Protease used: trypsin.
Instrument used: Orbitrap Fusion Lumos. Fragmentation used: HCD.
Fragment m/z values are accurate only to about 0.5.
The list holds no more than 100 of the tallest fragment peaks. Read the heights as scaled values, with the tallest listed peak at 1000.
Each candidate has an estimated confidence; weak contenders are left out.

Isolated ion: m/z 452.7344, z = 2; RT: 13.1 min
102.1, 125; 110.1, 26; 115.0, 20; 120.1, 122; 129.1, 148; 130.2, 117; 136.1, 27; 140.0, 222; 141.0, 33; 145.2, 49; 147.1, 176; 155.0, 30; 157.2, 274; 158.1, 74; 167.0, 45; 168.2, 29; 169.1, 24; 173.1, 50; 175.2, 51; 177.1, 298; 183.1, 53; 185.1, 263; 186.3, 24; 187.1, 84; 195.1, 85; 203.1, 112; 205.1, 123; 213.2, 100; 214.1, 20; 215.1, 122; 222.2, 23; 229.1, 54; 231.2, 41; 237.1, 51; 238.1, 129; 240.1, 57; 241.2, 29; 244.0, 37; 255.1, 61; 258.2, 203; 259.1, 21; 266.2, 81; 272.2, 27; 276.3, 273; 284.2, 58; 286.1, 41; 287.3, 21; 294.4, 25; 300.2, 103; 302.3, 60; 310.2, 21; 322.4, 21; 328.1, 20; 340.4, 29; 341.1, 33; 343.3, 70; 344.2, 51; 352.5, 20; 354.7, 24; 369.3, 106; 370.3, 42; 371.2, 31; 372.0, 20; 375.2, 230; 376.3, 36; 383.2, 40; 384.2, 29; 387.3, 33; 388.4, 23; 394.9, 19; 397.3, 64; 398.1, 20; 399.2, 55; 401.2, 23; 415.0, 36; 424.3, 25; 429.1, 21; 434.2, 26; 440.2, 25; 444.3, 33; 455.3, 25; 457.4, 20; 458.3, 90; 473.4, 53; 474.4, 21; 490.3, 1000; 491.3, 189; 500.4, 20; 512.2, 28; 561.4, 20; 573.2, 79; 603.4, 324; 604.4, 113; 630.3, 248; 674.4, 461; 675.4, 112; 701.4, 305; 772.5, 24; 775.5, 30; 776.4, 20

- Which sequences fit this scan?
  - ETAIDVEK, probability 0.99

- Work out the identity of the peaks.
  102.1 → a_1
129.1 → y_1-H2O
147.1 → y_1
203.1 → a_2
213.2 → b_2-H2O
231.2 → b_2
258.2 → y_2-H2O
276.3 → y_2
284.2 → b_3-H2O
375.2 → y_3
376.3 → y_3 isotope
397.3 → b_4-H2O
490.3 → y_4
491.3 → y_4 isotope
603.4 → y_5
604.4 → y_5 isotope
674.4 → y_6
675.4 → y_6 isotope
775.5 → y_7

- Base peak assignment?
  m/z 490.3 corresponds to y_4, i.e. the last 4 residues (DVEK), charge 1+.

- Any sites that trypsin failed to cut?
  Zero missed sites.

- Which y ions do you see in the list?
  y1, y2, y3, y4, y5, y6 and y7.